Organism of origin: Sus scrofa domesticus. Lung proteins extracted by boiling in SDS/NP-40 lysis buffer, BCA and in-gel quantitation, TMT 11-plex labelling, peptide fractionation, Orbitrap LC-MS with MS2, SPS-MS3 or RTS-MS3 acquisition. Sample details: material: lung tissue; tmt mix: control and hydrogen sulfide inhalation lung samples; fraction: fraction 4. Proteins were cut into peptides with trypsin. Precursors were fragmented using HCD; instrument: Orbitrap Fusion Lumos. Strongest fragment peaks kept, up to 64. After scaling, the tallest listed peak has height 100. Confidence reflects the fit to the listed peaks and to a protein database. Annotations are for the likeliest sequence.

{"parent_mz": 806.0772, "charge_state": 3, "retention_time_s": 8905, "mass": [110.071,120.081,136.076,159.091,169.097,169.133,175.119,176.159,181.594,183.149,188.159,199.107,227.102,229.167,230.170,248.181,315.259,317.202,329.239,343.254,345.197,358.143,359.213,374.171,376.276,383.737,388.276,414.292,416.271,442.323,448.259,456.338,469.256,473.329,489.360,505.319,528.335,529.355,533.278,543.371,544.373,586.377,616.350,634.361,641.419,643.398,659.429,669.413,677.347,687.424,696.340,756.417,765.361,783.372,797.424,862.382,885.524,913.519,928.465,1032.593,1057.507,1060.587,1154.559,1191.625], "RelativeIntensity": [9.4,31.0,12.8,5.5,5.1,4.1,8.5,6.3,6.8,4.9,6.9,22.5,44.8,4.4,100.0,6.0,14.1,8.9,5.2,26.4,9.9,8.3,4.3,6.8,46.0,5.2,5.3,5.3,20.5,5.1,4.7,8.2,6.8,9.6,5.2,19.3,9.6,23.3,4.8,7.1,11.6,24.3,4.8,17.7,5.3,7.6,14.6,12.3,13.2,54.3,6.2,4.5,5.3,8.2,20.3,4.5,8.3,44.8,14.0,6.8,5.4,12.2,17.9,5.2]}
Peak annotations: [(376.276, "y1"), (505.319, "y2"), (634.361, "y3"), (797.424, "y4"), (928.465, "y5"), (1057.507, "y6"), (1154.559, "y7"), (317.202, "b1"), (416.271, "b2"), (529.355, "b3"), (586.377, "b4"), (687.424, "b5"), (913.519, "b7"), (1060.587, "b8"), (1191.625, "b9"), (616.350, "y3-H2O"), (669.413, "b5-H2O"), (388.276, "a2"), (659.429, "a5"), (885.524, "a7"), (1032.593, "a8"), (169.097, "internal AP"), (199.107, "internal TP"), (227.102, "internal PE"), (358.143, "internal PEM"), (374.171, "internal PEF"), (120.081, "F immonium"), (136.076, "Y immonium"), (230.170, "cleaved tag")]
Likeliest peptide: (tmt)-SVIGTPEFMAPEMYEEK(tmt) (99%)
Formula: C103[13C]8H172N20[15N]2O33S2 | Explained intensity: 70% | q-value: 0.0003 | Measured neutral mass: 2415.210 Da | Residues whose order the peaks leave open: P6-E7